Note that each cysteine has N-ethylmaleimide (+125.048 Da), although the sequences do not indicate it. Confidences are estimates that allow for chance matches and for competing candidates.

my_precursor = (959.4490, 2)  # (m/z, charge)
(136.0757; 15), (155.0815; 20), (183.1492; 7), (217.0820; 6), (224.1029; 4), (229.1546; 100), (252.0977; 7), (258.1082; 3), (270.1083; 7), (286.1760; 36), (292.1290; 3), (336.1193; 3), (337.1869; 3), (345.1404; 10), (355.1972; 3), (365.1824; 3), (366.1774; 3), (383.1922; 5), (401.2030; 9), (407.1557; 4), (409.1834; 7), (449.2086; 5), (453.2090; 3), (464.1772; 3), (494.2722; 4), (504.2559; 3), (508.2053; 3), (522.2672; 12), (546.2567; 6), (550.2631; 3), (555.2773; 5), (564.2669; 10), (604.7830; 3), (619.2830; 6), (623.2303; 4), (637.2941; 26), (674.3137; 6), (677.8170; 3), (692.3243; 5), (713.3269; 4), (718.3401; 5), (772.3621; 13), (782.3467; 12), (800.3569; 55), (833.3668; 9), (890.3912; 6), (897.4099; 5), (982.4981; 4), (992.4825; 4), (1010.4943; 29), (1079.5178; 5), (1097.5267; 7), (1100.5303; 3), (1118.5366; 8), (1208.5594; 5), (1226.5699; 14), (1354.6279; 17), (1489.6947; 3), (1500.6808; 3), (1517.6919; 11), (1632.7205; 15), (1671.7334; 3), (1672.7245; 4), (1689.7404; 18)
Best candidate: SPSHLDYPISEQYDGPL
Chance of being right: 99%
Modified residues: none
Precursor error: +2.2 ppm
Intensity explained: 93%
Bonds covered: 12 of 16
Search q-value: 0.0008
Protein match: 63 kDa sperm flagellar membrane protein (CELE_ZC247.1, G5EBP5)
Species: Caenorhabditis elegans
Observed mass: 1916.883 Da
Termini: one end was not made by the enzyme
Order not shown by the fragments: S1-H4, P16-L17
Identified fragments:
(136.0757; 15) imm Y, (155.0815; 20) internal GP, (183.1492; 7) ?, (217.0820; 6) internal SE, (224.1029; 4) ?, (229.1546; 100) y2, (252.0977; 7) ?, (258.1082; 3) internal EQ, (270.1083; 7) internal DGP, (286.1760; 36) y3, (292.1290; 3) internal QY, (336.1193; 3) internal YDG, (337.1869; 3) ?, (345.1404; 10) internal SEQ, (355.1972; 3) ?, (365.1824; 3) ?, (366.1774; 3) internal HLD, (383.1922; 5) y4-H2O, (401.2030; 9) y4, (407.1557; 4) internal QYD, (409.1834; 7) b4, (449.2086; 5) b8++, (453.2090; 3) internal SHLD, (464.1772; 3) internal QYDG, (494.2722; 4) a5, (504.2559; 3) b5-H2O, (508.2053; 3) internal SEQY, (522.2672; 12) b5, (546.2567; 6) y5-H2O, (550.2631; 3) internal PSHLD, (555.2773; 5) internal PISEQ, (564.2669; 10) y5, (604.7830; 3) b11-H2O++, (619.2830; 6) b6-H2O, (623.2303; 4) ?, (637.2941; 26) b6, (674.3137; 6) y6-H2O, (677.8170; 3) b12++, (692.3243; 5) y6, (713.3269; 4) internal PSHLDY, (718.3401; 5) internal PISEQY, (772.3621; 13) a7, (782.3467; 12) b7-H2O, (800.3569; 55) b7, (833.3668; 9) ?, (890.3912; 6) y8-H2O, (897.4099; 5) b8, (982.4981; 4) a9, (992.4825; 4) b9-H2O, (1010.4943; 29) b9, (1079.5178; 5) b10-H2O, (1097.5267; 7) b10, (1100.5303; 3) y10-H2O, (1118.5366; 8) y10, (1208.5594; 5) b11-H2O, (1226.5699; 14) b11, (1354.6279; 17) b12, (1489.6947; 3) a13, (1500.6808; 3) ?, (1517.6919; 11) b13, (1632.7205; 15) b14, (1671.7334; 3) b15-H2O, (1672.7245; 4) b15-NH3, (1689.7404; 18) b15

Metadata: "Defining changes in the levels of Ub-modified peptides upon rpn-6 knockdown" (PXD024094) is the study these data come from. The specimen is from Caenorhabditis elegans. Sample details: material: whole worms; genotype: wild type; time: day 5 of adulthood; extract: diGly (K-ε-GG) peptide enrichment; treatment: rpn-6 RNAi. Peptides were generated by digestion with trypsin. Instrument = Q Exactive HF; fragmentation = HCD.